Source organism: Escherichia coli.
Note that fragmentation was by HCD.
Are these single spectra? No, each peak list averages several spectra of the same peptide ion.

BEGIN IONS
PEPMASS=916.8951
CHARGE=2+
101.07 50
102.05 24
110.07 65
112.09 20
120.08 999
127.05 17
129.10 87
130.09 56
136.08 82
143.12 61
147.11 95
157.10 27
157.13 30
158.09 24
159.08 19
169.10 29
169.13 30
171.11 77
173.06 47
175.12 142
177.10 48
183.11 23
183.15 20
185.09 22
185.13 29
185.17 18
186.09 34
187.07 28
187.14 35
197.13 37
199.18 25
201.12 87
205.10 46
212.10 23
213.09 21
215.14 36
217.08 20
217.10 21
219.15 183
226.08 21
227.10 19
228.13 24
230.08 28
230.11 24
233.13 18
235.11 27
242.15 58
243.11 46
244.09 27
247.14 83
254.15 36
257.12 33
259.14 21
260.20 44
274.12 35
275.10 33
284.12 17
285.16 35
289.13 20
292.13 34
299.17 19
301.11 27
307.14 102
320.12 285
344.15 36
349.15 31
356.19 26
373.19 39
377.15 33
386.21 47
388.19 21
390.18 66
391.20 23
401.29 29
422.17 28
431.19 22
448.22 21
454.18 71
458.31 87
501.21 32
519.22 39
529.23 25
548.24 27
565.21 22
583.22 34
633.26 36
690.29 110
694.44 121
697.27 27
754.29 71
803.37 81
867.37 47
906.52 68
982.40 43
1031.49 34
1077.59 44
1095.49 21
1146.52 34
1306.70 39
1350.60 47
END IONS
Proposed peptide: GDFVGFDIDLGNEM(+15.99)C(+57.02)K
Estimated confidence: 99%
PTMs: oxidation on M14 and carbamidomethylation on C15 | Theoretical neutral mass: 1831.7757 Da | Explained intensity: 48% | Cleavages seen: 11 of 15 | Organism: Escherichia coli
Fragment assignments:
147.11: y(1)
307.14: y(2)
454.18: y(3)
583.22: y(4)
697.27: y(5)
754.29: y(6)
867.37: y(7)
982.40: y(8)
1095.49: y(9)
173.06: b(2)
320.12: b(3)
129.10: y(1)-H2O
130.09: y(1)-NH3
289.13: y(2)-H2O
390.18: y(3)-CH4SO
519.22: y(4)-CH4SO
565.21: y(4)-H2O
633.26: y(5)-CH4SO
690.29: y(6)-CH4SO
803.37: y(7)-CH4SO
1031.49: y(9)-CH4SO
1146.52: y(10)-CH4SO
1350.60: y(12)-CH4SO
292.13: a(3)
285.16: int(LGN)
301.11: int(GNE)
344.15: int(DID)
102.05: imm(E)
120.08: imm(F)